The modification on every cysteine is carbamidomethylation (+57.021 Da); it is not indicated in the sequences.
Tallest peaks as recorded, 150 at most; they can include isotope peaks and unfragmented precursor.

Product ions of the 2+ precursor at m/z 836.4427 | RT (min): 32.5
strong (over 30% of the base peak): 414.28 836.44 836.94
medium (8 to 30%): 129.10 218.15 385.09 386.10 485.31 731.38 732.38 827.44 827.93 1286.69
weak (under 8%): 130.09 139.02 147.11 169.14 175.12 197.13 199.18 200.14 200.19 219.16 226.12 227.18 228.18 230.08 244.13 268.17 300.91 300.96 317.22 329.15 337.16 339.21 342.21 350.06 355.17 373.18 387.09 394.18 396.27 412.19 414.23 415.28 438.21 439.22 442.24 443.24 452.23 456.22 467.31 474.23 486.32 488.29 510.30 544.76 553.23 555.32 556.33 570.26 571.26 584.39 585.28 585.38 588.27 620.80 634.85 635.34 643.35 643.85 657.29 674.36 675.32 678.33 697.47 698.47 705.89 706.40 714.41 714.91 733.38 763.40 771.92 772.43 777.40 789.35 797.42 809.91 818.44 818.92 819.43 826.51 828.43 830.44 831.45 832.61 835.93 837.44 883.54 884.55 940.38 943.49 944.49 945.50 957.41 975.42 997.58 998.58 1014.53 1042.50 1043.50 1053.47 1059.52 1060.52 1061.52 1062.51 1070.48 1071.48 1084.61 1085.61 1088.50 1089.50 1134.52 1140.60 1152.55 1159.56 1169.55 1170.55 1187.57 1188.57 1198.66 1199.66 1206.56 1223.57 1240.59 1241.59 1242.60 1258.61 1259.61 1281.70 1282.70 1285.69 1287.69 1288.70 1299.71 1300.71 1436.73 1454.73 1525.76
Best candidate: EDKTNSNGEIVAPVAK
Probability: 50%
Other possibilities: EDKTNSNGELVAPVAK (50%)
Observed mass: 1670.871 Da
Ion assignments for the first candidate:
147.11 → y1
218.15 → y2
317.22 → y3
414.28 → y4
485.31 → y5
584.39 → y6
697.47 → y7
826.51 → y8
883.54 → y9
997.58 → y10
1084.61 → y11
1198.66 → y12
1299.71 → y13
714.41 → y14^2
771.92 → y15^2
373.18 → b3
474.23 → b4
588.27 → b5
789.35 → b7
975.42 → b9
1088.50 → b10
544.76 → b10^2
1187.57 → b11
1258.61 → b12
678.33 → b13^2
1454.73 → b14
1525.76 → b15
129.10 → y1-H2O
130.09 → y1-NH3
200.14 → y2-H2O
396.27 → y4-H2O
1281.70 → y13-H2O
705.89 → y14-NH3^2
763.40 → y15-NH3^2
355.17 → b3-H2O
456.22 → b4-H2O
570.26 → b5-H2O
657.29 → b6-H2O
1070.48 → b10-H2O
1071.48 → b10-NH3
1169.55 → b11-H2O
585.28 → b11-H2O^2
1240.59 → b12-H2O
620.80 → b12-H2O^2
1436.73 → b14-H2O
827.44 → prec-H2O^2
836.44 → prec^2
169.14 → internal-PV-CO
197.13 → internal-PV
244.13 → internal-DK
268.17 → internal-VAP
339.21 → internal-APVA
342.21 → internal-EIV
219.16 → y2 13C
415.28 → y4 13C
486.32 → y5 13C
585.38 → y6 13C
698.47 → y7 13C
706.40 → y14-NH3^2 13C
714.91 → y14^2 13C
772.43 → y15^2 13C
827.93 → prec-H2O^2 13C
828.43 → prec-H2O^2 13C2
836.94 → prec^2 13C
837.44 → prec^2 13C2
884.55 → y9 13C
998.58 → y10 13C
1085.61 → y11 13C
1089.50 → b10 13C
1170.55 → b11-H2O 13C
1188.57 → b11 13C
1199.66 → y12 13C
1241.59 → b12-H2O 13C
1242.60 → b12-H2O 13C2
1259.61 → b12 13C
1282.70 → y13-H2O 13C
1300.71 → y13 13C

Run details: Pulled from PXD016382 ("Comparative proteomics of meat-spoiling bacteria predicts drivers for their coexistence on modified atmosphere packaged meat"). Sample details: material: bacterial cells; medium: meat simulation medium; time: exponential growth phase. Proteolysis: trypsin. Precursors were fragmented using HCD; instrument: Q Exactive HF-X.